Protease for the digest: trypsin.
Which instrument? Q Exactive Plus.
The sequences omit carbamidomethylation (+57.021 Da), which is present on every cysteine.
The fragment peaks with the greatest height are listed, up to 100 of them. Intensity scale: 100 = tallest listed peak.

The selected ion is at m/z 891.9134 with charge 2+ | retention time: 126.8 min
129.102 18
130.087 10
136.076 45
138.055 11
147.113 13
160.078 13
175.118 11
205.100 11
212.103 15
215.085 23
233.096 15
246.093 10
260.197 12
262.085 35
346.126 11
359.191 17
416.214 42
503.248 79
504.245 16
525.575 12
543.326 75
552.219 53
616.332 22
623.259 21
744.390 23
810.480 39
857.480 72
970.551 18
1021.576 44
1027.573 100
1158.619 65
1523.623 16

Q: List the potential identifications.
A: MTMNM[+15.9949]MGLLQLSGPDK (0.95)

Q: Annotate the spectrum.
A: [(129.102, "y1-H2O"), (130.087, "y1-NH3"), (147.113, "y1"), (205.100, "a2"), (215.085, "b2-H2O"), (233.096, "b2"), (246.093, "int MN"), (262.085, "int NM[+15.9949]"), (346.126, "b3-H2O"), (359.191, "y3"), (416.214, "y4"), (503.248, "y5"), (616.332, "y6"), (744.390, "y7"), (857.480, "y8"), (970.551, "y9"), (1027.573, "y10"), (1158.619, "y11")]

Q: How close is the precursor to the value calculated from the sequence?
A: Theoretical m/z 891.9165; mass error -3.5 ppm.

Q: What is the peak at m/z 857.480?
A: The peak at m/z 857.480 comes from y8, that is, the last 8 residues (LQLSGPDK), charge 1+.

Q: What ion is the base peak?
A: m/z 1027.573 is y10: the last 10 residues (GLLQLSGPDK), charge 1+.

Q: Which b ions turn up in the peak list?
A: b2.